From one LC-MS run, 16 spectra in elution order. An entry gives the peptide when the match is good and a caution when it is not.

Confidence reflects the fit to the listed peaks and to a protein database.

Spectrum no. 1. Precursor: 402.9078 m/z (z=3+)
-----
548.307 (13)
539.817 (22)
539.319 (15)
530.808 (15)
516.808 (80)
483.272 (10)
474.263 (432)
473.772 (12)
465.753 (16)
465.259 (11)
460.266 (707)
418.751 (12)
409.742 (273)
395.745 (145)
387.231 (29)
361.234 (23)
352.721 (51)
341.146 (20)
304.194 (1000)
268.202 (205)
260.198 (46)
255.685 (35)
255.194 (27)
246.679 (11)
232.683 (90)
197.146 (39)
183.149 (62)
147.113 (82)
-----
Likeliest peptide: LKETFLTNLK [25%]
Matched peaks: 147.113 y1, 260.198 y2, 418.751 y7(2+), 483.272 y8(2+), 474.263 b8(2+), 530.808 b9(2+), 409.742 y7-18(2+), 465.259 b8-18(2+), 465.753 b8-17(2+)

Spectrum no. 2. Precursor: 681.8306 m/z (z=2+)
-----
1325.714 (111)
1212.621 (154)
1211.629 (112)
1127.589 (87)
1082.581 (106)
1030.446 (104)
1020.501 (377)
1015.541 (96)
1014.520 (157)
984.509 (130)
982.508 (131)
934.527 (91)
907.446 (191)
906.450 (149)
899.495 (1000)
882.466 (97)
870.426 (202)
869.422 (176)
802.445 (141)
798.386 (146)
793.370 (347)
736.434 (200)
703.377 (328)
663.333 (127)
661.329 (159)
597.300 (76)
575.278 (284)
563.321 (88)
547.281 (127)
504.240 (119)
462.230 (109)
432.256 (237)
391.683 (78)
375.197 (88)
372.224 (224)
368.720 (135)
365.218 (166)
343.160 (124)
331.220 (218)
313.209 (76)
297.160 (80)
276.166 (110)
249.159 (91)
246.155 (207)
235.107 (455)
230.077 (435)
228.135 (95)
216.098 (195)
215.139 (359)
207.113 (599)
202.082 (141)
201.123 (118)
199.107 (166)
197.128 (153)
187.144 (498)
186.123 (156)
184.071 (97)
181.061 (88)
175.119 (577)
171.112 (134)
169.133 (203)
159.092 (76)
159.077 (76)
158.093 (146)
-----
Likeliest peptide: NDINITTEGETR [99%]
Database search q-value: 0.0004; Protein match: Protein vip1 (MMYC01_209244, A0A175VS59); Position in protein: 30-41
Matched peaks: 175.119 y1, 276.166 y2, 462.230 y4, 793.370 y7, 906.450 y8, 1020.501 y9, 230.077 b2, 343.160 b3, 158.093 y1-17, 202.082 a2

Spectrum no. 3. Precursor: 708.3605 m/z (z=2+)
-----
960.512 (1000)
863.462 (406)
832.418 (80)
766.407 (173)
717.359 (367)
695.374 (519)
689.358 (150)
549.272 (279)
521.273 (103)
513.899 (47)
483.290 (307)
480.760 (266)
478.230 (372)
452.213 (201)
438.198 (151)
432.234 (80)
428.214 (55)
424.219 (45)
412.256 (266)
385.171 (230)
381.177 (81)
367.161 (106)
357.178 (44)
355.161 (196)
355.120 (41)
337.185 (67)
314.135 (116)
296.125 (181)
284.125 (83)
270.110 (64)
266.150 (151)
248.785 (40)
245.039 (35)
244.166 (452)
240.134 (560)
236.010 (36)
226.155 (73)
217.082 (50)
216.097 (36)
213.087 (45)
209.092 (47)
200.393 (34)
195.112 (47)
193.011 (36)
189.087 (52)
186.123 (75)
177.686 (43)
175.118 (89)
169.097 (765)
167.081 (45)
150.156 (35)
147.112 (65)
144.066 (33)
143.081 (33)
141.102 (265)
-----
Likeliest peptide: DTPAAPPAPDAPAPK [99%]
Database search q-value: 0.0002; Protein match: Valine--tRNA ligase, mitochondrial (MMYC01_200826, A0A175WFP5); Position in protein: 4-18
Matched peaks: 147.112 y1, 244.166 y2, 412.256 y4, 483.290 y5, 695.374 y7, 766.407 y8, 863.462 y9, 432.234 y9(2+), 960.512 y10, 480.760 y10(2+), 217.082 b2, 314.135 b3, 385.171 b4, 226.155 y2-18, 296.125 b3-18, 367.161 b4-18, 438.198 b5-18, 189.087 a2, 357.178 a4, 141.102 int. PA-28, 143.081 int. AA, 169.097 int. PA, 195.112 int. PP, 213.087 int. PD, 240.134 int. PAA, 266.150 int. APP, 284.125 int. APD, 337.185 int. PAAP, 355.161 int. APDA, 381.177 int. PAPD, 452.213 int. PAPDA, 478.230 int. PPAPD

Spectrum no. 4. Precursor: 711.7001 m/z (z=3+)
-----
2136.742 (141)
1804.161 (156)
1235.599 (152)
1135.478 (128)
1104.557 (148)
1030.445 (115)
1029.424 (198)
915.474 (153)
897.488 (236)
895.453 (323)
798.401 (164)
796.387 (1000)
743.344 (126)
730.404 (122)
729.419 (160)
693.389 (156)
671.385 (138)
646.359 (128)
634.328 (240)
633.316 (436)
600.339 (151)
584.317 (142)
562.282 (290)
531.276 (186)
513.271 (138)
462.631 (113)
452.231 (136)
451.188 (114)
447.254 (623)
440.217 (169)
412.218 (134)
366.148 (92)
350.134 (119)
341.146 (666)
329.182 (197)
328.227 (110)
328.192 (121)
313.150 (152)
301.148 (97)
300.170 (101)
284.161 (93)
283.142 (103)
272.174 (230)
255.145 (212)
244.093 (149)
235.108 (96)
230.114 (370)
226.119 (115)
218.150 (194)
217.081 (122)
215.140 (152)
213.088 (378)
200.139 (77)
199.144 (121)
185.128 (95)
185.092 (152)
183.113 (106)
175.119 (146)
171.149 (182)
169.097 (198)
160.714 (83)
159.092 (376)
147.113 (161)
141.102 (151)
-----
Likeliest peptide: VVKVDSTPAPDQVYADTQAK as its M+1 isotope [99%]
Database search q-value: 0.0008; Protein match: Uridylate kinase (MMYC01_205046, A0A175W2S5); Position in protein: 306-325
Matched peaks: 147.113 y1, 218.150 y2, 447.254 y4, 562.282 y5, 633.316 y6, 796.387 y7, 895.453 y8, 1235.599 y11, 199.144 b2, 729.419 b7, 897.488 b9, 200.139 y2-18, 329.182 y3-17, 171.149 a2, 283.142 int. TQA-18, 301.148 int. TQA, 341.146 int. PDQ, 350.134 int. YAD, 440.217 int. PDQV

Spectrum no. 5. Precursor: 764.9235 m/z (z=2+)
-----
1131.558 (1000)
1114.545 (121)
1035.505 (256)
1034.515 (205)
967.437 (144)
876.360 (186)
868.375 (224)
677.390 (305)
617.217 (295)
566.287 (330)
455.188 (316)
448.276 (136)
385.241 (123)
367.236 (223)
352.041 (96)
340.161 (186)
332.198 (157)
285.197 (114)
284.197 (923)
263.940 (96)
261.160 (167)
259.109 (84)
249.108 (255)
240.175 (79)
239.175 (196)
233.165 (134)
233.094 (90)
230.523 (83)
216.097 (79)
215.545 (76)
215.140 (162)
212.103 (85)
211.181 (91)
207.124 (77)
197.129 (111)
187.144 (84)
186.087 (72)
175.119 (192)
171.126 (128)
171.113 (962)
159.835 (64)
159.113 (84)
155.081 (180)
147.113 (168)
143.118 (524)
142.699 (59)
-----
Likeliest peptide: GILLPGGQDTQTTVK as its M+1 isotope [99%]
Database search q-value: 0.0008; Protein match: Uncharacterized protein (MMYC01_210482, A0A175VR44); Position in protein: 255-269
Matched peaks: 147.113 y1, 448.276 y4, 677.390 y6, 1034.515 y10, 1131.558 y11, 566.287 y11(2+), 171.113 b2, 284.197 b3, 1114.545 y11-17, 143.118 a2, 155.081 int. PG, 186.087 int. GQ, 212.103 int. PGG, 340.161 int. PGGQ, 455.188 int. PGGQD

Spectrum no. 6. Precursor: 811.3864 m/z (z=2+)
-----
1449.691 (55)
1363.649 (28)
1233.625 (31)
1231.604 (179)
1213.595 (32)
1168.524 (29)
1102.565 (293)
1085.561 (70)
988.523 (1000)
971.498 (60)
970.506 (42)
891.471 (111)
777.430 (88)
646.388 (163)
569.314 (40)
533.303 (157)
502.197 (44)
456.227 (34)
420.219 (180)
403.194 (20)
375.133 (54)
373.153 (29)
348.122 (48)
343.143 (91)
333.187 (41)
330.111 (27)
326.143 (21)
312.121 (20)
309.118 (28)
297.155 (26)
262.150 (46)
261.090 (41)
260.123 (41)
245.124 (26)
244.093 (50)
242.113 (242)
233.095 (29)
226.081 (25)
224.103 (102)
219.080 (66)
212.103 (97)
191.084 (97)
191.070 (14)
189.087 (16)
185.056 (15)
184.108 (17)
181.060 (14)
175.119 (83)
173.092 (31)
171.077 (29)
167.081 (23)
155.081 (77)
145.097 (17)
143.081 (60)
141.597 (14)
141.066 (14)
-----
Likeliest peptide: ATSMENPNMLLSASR [99%]
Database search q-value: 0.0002; Protein match: Guanine nucleotide-binding protein subunit beta-like protein (MMYC01_202663, A0A175WCS6); Position in protein: 22-36
Matched peaks: 175.119 y1, 262.150 y2, 333.187 y3, 420.219 y4, 533.303 y5, 646.388 y6, 777.430 y7, 891.471 y8, 988.523 y9, 1102.565 y10, 1231.604 y11, 1449.691 y13, 173.092 b2, 260.123 b3, 245.124 y2-17, 403.194 y4-17, 970.506 y9-18, 971.498 y9-17, 1213.595 y11-18, 155.081 b2-18, 242.113 b3-18, 373.153 b4-18, 502.197 b5-18, 145.097 a2, 171.077 int. TS-18, 184.108 int. NP-28, 189.087 int. TS, 191.084 int. SM-28, 212.103 int. NP, 219.080 int. SM, 226.081 int. EN-18, 233.095 int. ME-28, 244.093 int. EN, 261.090 int. ME, 326.143 int. NPN, 330.111 int. SME-18, 343.143 int. PNM, 348.122 int. SME, 375.133 int. MEN, 456.227 int. PNML, 569.314 int. PNMLL

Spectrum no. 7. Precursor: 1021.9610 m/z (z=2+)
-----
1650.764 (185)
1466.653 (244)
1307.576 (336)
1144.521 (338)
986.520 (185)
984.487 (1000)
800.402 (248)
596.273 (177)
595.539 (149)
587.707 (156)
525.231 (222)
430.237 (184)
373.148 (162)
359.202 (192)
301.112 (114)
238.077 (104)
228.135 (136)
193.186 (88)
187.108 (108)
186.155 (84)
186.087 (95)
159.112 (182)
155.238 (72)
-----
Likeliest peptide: SVQFDSAYC[+57.0215]PSPLC[+57.0215]APSR as its M+1 isotope [90%]
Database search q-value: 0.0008; Protein match: Choline-sulfatase (MMYC01_200246, A0A175WI42); Position in protein: 339-356
Matched peaks: 359.202 y3, 430.237 y4, 800.402 y7, 984.487 y9, 1144.521 y10, 1307.576 y11, 187.108 b2, 159.112 a2, 228.135 int. VQ

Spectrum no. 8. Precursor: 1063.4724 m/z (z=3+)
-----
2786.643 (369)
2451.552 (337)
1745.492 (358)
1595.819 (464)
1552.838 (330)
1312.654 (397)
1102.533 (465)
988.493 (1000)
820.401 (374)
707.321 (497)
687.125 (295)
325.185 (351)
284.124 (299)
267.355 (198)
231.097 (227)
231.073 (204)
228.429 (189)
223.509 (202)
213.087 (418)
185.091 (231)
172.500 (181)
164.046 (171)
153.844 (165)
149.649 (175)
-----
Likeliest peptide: TETEMEGAGGPADTNMPDAPINPALEEQSSK as its M+1 isotope [55%]
Matched peaks: 707.321 y6, 820.401 y7, 988.493 y9, 1102.533 y10, 1312.654 y12, 231.097 b2, 213.087 b2-18, 284.124 int. PAD, 325.185 int. PIN

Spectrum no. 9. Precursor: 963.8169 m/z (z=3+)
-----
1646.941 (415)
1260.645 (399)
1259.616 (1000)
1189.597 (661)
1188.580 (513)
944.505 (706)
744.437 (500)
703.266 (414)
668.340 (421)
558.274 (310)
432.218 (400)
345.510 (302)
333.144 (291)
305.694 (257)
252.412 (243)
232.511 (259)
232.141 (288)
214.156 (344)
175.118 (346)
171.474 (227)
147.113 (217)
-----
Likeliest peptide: QIQNDREVELQYLADEAEALKAEGR as its M+1 isotope [85%]
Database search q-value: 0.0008; Protein match: Fatty acid synthase subunit alpha (MMYC01_208575, A0A175W1B6); Position in protein: 1423-1447
Matched peaks: 175.118 y1, 232.141 y2, 432.218 y4, 744.437 y7, 944.505 y9, 1188.580 y11, 1259.616 y12, 214.156 a2

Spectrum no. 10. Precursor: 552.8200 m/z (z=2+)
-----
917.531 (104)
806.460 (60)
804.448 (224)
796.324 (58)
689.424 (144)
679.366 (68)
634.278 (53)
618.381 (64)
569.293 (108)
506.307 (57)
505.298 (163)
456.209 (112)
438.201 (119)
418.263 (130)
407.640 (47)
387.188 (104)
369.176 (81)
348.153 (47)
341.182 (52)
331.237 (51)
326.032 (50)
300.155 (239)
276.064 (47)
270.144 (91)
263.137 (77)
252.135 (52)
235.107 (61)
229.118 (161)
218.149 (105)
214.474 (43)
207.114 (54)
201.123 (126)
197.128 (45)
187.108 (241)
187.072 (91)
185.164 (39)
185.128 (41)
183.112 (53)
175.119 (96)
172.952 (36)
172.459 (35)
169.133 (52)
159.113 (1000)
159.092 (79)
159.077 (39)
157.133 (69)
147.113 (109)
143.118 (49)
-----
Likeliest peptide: SVIDALSSIAK as its M+1 isotope [99%]
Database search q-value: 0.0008; Protein match: Mitochondrial 2-oxoglutarate/malate carrier protein (MMYC01_207696, A0A175VWA6); Position in protein: 187-197
Matched peaks: 147.113 y1, 218.149 y2, 331.237 y3, 418.263 y4, 505.298 y5, 618.381 y6, 689.424 y7, 804.448 y8, 917.531 y9, 187.108 b2, 201.123 y2-17, 159.113 a2, 157.133 int. AL-28, 159.077 int. DA-28, 185.128 int. AL, 187.072 int. DA, 229.118 int. ID, 300.155 int. IDA, 387.188 int. DALS

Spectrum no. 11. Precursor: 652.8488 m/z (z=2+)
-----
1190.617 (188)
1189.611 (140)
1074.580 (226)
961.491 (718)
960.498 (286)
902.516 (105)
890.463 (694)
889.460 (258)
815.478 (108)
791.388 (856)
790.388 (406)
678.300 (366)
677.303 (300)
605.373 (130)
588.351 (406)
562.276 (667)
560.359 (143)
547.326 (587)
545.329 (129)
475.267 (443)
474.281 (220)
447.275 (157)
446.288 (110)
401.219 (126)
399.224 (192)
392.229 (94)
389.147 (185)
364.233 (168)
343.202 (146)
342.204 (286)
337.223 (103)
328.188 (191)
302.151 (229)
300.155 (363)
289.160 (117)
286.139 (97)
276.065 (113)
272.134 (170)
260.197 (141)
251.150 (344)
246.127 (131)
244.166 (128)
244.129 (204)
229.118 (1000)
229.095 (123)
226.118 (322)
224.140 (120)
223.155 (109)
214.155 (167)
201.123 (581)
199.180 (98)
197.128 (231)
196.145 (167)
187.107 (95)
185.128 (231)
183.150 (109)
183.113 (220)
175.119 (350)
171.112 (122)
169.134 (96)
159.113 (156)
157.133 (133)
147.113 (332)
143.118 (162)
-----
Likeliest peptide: IDIAVLDC[+57.0215]LNR as its M+3 isotope [90%]
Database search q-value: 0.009; Protein match: threonine--tRNA ligase (MMYC01_204001, A0A175W5S0); Position in protein: 522-532
Matched peaks: 175.119 y1, 289.160 y2, 562.276 y4, 677.303 y5, 790.388 y6, 889.460 y7, 960.498 y8, 229.118 b2, 342.204 b3, 272.134 y2-17, 201.123 a2, 300.155 int. DIA, 328.188 int. VLD, 389.147 int. LDC[+57.0215], 399.224 int. DIAV, 791.388 y6 isotope, 890.463 y7 isotope

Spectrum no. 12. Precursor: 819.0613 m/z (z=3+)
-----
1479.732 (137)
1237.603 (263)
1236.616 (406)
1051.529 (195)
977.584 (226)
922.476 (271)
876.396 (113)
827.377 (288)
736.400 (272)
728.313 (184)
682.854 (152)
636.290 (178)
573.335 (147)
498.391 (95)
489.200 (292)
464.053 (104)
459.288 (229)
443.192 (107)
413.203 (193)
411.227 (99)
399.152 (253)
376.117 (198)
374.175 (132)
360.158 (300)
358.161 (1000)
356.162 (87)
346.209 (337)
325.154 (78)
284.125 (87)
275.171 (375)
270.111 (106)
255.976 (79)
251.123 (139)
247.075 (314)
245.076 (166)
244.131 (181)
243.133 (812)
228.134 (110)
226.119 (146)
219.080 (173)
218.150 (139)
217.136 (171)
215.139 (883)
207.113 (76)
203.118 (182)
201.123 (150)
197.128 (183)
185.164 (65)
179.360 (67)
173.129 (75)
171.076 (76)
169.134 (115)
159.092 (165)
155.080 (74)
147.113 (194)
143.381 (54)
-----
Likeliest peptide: LEDMLELMDKGQEWYNLAGAK as its M+1 isotope [99%]
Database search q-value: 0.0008; Protein match: Tricalbin-3 (MMYC01_204335, A0A175W961); Position in protein: 682-702
Matched peaks: 147.113 y1, 218.150 y2, 275.171 y3, 346.209 y4, 459.288 y5, 573.335 y6, 736.400 y7, 922.476 y8, 1051.529 y9, 682.854 y12(2+), 1479.732 y13, 243.133 b2, 358.161 b3, 489.200 b4, 201.123 y2-17, 215.139 a2, 219.080 int. DM-28, 228.134 int. NL, 244.131 int. DK, 245.076 int. ED, 247.075 int. DM, 356.162 int. MLE-18, 360.158 int. DML, 374.175 int. MLE, 376.117 int. EDM, 159.092 imm(W)

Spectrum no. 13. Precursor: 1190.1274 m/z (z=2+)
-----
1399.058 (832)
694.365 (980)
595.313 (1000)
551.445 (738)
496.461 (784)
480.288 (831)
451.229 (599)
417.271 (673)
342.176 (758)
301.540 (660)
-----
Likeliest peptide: VNQLDIDGLYTPGTVVVDYLGK [60%]
Matched peaks: 480.288 y4, 595.313 y5, 694.365 y6, 342.176 b3

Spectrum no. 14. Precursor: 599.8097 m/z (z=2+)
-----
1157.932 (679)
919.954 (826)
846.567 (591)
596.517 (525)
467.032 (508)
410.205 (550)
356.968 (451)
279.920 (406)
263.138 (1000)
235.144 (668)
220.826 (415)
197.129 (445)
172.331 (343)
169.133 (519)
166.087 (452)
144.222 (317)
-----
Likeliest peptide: VYFLPVNAEF [60%]
Matched peaks: 166.087 y1, 263.138 b2, 410.205 b3, 235.144 a2

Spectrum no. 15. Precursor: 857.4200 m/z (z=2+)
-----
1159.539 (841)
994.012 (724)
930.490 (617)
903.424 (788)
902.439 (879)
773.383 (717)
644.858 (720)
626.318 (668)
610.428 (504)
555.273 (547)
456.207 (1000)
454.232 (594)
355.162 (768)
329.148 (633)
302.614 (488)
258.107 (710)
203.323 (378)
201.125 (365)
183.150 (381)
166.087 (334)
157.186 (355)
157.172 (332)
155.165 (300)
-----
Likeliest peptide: TPQEVAFEAADLIYF [99%]
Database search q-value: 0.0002; Protein match: Histidine biosynthesis trifunctional protein (MMYC01_200624, A0A175WIR1); Position in protein: 345-359
Matched peaks: 166.087 y1, 329.148 y2, 456.207 b4, 555.273 b5, 626.318 b6, 773.383 b7, 902.439 b8, 1159.539 b11, 258.107 int. QE, 355.162 int. PQE, 454.232 int. PQEV

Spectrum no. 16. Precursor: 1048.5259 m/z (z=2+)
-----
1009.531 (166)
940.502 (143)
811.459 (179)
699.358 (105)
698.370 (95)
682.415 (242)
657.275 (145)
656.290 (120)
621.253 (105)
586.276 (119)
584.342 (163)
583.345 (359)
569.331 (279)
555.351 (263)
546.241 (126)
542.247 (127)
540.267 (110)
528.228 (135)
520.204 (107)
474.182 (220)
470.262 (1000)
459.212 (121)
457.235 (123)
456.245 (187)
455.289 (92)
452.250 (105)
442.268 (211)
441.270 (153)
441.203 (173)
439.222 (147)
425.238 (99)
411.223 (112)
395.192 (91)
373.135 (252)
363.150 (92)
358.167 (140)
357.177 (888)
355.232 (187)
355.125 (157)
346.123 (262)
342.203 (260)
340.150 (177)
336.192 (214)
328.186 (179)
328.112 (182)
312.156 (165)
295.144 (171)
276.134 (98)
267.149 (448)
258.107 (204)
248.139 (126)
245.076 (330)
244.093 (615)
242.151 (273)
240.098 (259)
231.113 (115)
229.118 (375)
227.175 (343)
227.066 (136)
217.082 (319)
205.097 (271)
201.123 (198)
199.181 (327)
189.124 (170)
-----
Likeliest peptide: ILQDIVEESLTDEQFFGL [99%]
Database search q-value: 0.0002; Protein match: Importin subunit beta-5 (MMYC01_201569, A0A175WBV6); Position in protein: 151-168
Matched peaks: 189.124 y2, 336.192 y3, 227.175 b2, 355.232 b3, 470.262 b4, 583.345 b5, 682.415 b6, 811.459 b7, 940.502 b8, 452.250 b4-18, 1009.531 b9-18, 199.181 a2, 442.268 a4, 555.351 a5, 328.112 int. EES-18, 328.186 int. DIV, 342.203 int. IVE, 346.123 int. EES, 355.125 int. DEQ-18, 357.177 int. LQD, 373.135 int. DEQ, 456.245 int. QDIV, 459.212 int. EESL, 474.182 int. TDEQ, 520.204 int. DEQF

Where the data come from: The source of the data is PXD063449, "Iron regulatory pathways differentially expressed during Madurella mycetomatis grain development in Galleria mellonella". The sample comes from Madurella mycetomatis. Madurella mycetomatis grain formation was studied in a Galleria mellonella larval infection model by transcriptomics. Conditions of this sample: strain: MM55; material: mycelia; treatment: iron limitation; time: 7 days; medium: iron-deplete yeast nitrogen base with glucose and glutamine, pH 6.5; extract: SDS lysate, FASP tryptic digest. Cleavage enzyme: trypsin. Which instrument and fragmentation? Q Exactive and HCD.